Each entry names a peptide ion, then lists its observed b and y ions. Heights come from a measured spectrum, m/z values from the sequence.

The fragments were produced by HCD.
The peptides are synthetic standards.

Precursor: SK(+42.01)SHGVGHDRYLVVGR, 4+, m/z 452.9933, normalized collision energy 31
175.119=5 "y1",
232.140=7 "y2",
241.622=6 "b4(2+)",
258.145=10 "b2",
270.132=3 "b5(2+)",
331.209=19 "y3",
345.177=3 "b3",
368.516=2 "b10(3+)",
372.209=9 "y9(3+)",
391.216=5 "y10(3+)",
422.871=2 "b11(3+)",
430.277=10 "y4",
431.767=13 "y7(2+)",
443.246=5 "y12(3+)",
460.565=2 "b12(3+)",
488.932=39 "y13(3+)",
489.280=41 "y8(2+)",
517.943=52 "y14(3+)",
539.257=6 "b5",
543.361=3 "y5",
552.271=3 "b10(2+)",
557.809=13 "y9(2+)",
574.645=27 "y15(3+)",
586.320=54 "y10(2+)",
633.802=5 "b11(2+)",
635.854=15 "y11(2+)",
638.326=2 "b6",
664.365=100 "y12(2+)",
690.344=7 "b12(2+)",
695.347=3 "b7",
706.425=3 "y6",
732.895=5 "y13(2+)",
739.879=3 "b13(2+)",
776.411=4 "y14(2+)"

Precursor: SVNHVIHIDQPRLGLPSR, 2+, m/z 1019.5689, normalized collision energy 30
537.278=29 "b5",
650.362=14 "b6",
1015.532=100 "b9",
1023.606=86 "y9"

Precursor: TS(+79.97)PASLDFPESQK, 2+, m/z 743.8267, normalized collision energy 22
147.113=6 "y1",
269.053=26 "b2",
362.203=9 "y3",
437.143=15 "b4",
524.175=6 "b5",
588.299=51 "y5",
609.804=100 "y11(2+)",
637.259=3 "b6",
693.303=5 "y12(2+)",
735.367=47 "y6",
752.286=13 "b7",
850.394=42 "y7",
899.355=10 "b8",
963.478=33 "y8",
1050.510=43 "y9",
1121.547=8 "y10",
1218.600=27 "y11"

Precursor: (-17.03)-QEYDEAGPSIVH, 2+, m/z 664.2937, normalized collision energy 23
156.077=7 "y1",
241.082=2 "b2",
255.145=12 "y2",
368.229=4 "y3",
404.145=10 "b3",
455.261=2 "y4",
462.725=1 "y9(2+)",
519.172=35 "b4",
544.256=8 "y10(2+)",
552.314=33 "y5",
609.336=100 "y6",
648.215=31 "b5",
680.373=59 "y7",
719.252=14 "b6",
776.273=6 "b7",
809.415=12 "y8",
924.442=10 "y9"

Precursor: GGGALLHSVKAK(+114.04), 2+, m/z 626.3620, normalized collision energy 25
243.109=15 "b4",
261.156=31 "y1",
332.193=32 "y2",
356.193=38 "b5",
392.227=11 "y6(2+)",
448.769=14 "y7(2+)",
460.288=22 "y3",
469.277=25 "b6",
505.311=15 "y8(2+)",
559.356=13 "y4",
569.341=35 "y10(2+)",
597.851=29 "y11(2+)",
606.336=27 "b7",
646.388=52 "y5",
693.368=14 "b8",
783.447=100 "y6",
792.436=9 "b9",
896.531=37 "y7",
920.531=12 "b10",
991.568=25 "b11",
1009.615=8 "y8"

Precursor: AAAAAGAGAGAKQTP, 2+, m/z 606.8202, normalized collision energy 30
143.081=30 "b2",
214.119=93 "b3",
285.156=100 "b4",
356.193=43 "b5",
413.214=42 "b6",
429.227=1 "y10(2+)",
464.746=2 "y11(2+)",
484.251=22 "b7",
500.265=3 "y12(2+)",
541.273=16 "b8",
544.309=12 "y5",
571.302=2 "y14(2+)",
601.330=26 "y6",
612.310=11 "b9",
669.331=4 "b10",
672.367=19 "y7",
729.389=49 "y8",
800.426=17 "y9",
857.448=64 "y10",
928.485=36 "y11",
999.522=10 "y12",
1070.559=3 "y13"

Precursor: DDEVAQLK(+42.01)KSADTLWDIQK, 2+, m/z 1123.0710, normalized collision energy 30
147.113=17 "y1",
231.061=24 "b2",
275.171=53 "y2",
360.104=100 "b3",
388.255=47 "y3",
459.172=54 "b4",
503.282=46 "y4",
530.209=44 "b5",
658.268=37 "b6",
689.362=44 "y5",
722.352=18 "b13(2+)",
771.352=49 "b7",
802.446=17 "y6",
858.470=7 "y14(2+)",
871.933=5 "b15(2+)",
893.989=21 "y15(2+)",
903.493=36 "y7",
929.447=5 "b16(2+)",
941.457=21 "b8",
943.523=6 "y16(2+)",
985.989=5 "b17(2+)",
1008.044=16 "y17(2+)",
1018.520=14 "y8",
1065.557=6 "y18(2+)",
1069.552=10 "b9",
1089.557=21 "y9",
1156.584=16 "b10",
1176.589=66 "y10",
1227.622=7 "b11",
1304.684=50 "y11",
1342.649=23 "b12",
1474.790=43 "y12",
1556.780=12 "b14",
1587.874=17 "y13",
1786.970=4 "y15",
1857.886=12 "b16"

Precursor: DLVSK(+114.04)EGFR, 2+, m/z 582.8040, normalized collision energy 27
175.119=4 "y1",
229.118=54 "b2",
322.187=4 "y2",
328.187=14 "b3",
375.698=4 "y5(2+)",
379.209=13 "y3",
415.219=4 "b4",
419.214=18 "y6(2+)",
468.749=42 "y7(2+)",
508.251=22 "y4",
525.291=6 "y8(2+)",
657.357=2 "b5",
750.389=17 "y5",
786.399=2 "b6",
837.421=100 "y6",
936.490=36 "y7"

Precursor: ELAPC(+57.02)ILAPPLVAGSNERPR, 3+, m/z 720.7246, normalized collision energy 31
175.119=3 "y1",
243.134=16 "b2",
272.172=2 "y2",
314.171=6 "b3",
428.273=2 "y3",
598.331=6 "y11(2+)",
646.857=100 "y12(2+)",
671.358=2 "y5",
682.376=63 "y13(2+)",
684.339=2 "b6",
738.918=100 "y14(2+)",
795.460=68 "y15(2+)",
815.412=1 "y7",
875.475=38 "y16(2+)",
886.449=3 "y8",
924.001=90 "y17(2+)",
959.520=11 "y18(2+)",
985.517=1 "y9",
1098.601=1 "y10",
1195.654=2 "y11",
1292.707=5 "y12"

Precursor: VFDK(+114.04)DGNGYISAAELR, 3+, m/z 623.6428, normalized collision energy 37
175.119=12 "y1",
247.144=5 "b2",
288.203=25 "y2",
362.171=1 "b3",
417.246=5 "y3",
488.283=17 "y4",
559.320=25 "y5",
646.352=100 "y6",
719.336=2 "b5",
759.436=38 "y7",
922.499=3 "y8",
947.422=2 "b8",
979.521=6 "y9",
1110.485=2 "b9",
1150.585=4 "y11",
1265.612=4 "y12"

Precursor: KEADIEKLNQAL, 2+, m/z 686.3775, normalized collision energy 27
132.102=12 "y1",
203.139=8 "y2",
258.145=14 "b2",
329.182=16 "b3",
331.198=9 "y3",
444.209=36 "b4",
445.241=9 "y4",
464.261=1 "b8(2+)",
521.282=10 "b9(2+)",
557.293=37 "b5",
558.325=7 "y5",
585.312=36 "b10(2+)",
620.830=100 "b11(2+)",
622.330=2 "y11(2+)",
814.430=14 "b7",
815.462=26 "y7",
927.515=15 "b8",
928.546=24 "y8",
1041.557=13 "b9",
1043.573=10 "y9",
1114.610=32 "y10",
1169.616=3 "b10",
1243.653=24 "y11"